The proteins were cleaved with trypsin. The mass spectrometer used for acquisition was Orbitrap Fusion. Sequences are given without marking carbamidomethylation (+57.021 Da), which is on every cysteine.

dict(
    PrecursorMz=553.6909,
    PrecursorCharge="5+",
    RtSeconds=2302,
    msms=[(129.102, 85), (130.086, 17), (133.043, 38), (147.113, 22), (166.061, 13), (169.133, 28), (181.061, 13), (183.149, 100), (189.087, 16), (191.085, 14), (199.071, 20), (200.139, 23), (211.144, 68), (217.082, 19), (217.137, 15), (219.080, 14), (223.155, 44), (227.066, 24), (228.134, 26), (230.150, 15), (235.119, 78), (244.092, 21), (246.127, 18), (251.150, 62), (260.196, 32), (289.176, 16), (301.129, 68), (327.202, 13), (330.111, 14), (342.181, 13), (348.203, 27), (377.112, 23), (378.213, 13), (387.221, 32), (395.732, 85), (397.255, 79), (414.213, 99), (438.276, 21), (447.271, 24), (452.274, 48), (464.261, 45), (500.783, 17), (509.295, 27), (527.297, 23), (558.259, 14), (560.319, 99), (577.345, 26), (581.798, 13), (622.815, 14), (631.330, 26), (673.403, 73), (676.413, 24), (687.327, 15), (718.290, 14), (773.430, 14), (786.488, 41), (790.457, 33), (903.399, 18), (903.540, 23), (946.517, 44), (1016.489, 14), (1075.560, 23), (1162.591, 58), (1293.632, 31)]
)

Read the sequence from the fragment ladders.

The neutral mass of the precursor (m/z 553.6909, 5+) is 2763.418 Da.

y series, read from the C-terminus, starting from water plus a proton (19.018):
y1 147.113: +128.095 = K
y2 260.196: +113.083 = L/I
y3 397.255: +137.059 = H
y4 560.319: +163.064 = Y
y5 673.403: +113.084 = L/I
y6 786.488: +113.085 = L/I
y7 946.517: +160.029 = C(+57.02)
y8 1075.560: +129.043 = E
y9 1162.591: +87.031 = S
y10 1293.632: +131.041 = M
Intact peptide (MH+) less the final y ion: 1470.79 = a stretch that the mass alone does not identify

From a start of one proton (1.007), the b ions read from the N-terminal end:
b2 230.150: +229.143 = perhaps K + T (order unknown)
b3 327.202: +97.052 = P
b4 464.261: +137.059 = H
b5 577.345: +113.084 = L/I
b6 676.413: +99.068 = V
b7 790.457: +114.044 = N
b8 903.540: +113.083 = L/I

Across the two ladders, b 903.540 to the complement of y 1293.632: 568.26 = a stretch that the mass alone does not identify

Sequence with mass gaps: <229.143>PHLVNL<568.26>MSECLLYHLK. Mass does not tell L from I, so L stands for either.

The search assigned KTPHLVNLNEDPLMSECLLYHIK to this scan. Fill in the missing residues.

The gap of 229.143 is KT, calculated 229.143.
The gap of 568.26 is NEDPL, calculated 568.249.
Whole peptide: calculated 2763.409 Da, measured 2763.418.

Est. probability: 99%
Explained peaks: 129.102 y1-H2O, 130.086 y1-NH3, 133.043 imm(C(cam)), 147.113 y1, 183.149 internal PL-CO, 189.087 internal SE-CO, 191.085 internal MS-CO, 199.071 internal SE-H2O, 200.139 internal NL-CO, 211.144 internal PL, 217.082 internal SE, 219.080 internal MS, 223.155 internal HL-CO, 228.134 internal NL, 230.150 b2, 235.119 internal PH, 244.092 internal NE, 251.150 internal HL, 260.196 y2, 289.176 b5++, 301.129 internal YH, 327.202 b3, 342.181 internal PLM, 348.203 internal PHL, 377.112 internal SEC, 387.221 b7-NH3++, 395.732 b7++, 397.255 y3, 414.213 internal LYH, 447.271 internal PHLV, 452.274 b8++, 464.261 b4, 500.783 b9-NH3++, 509.295 b9++, 527.297 internal LLYH, 558.259 internal PLMSE, 560.319 y4, 577.345 b5, 581.798 y9++, 622.815 b11-NH3++, 631.330 b11++, 673.403 y5, 676.413 b6, 718.290 internal PLMSEC, 773.430 b7-NH3, 786.488 y6, 790.457 b7, 903.540 b8, 946.517 y7, 1075.560 y8, 1162.591 y9, 1293.632 y10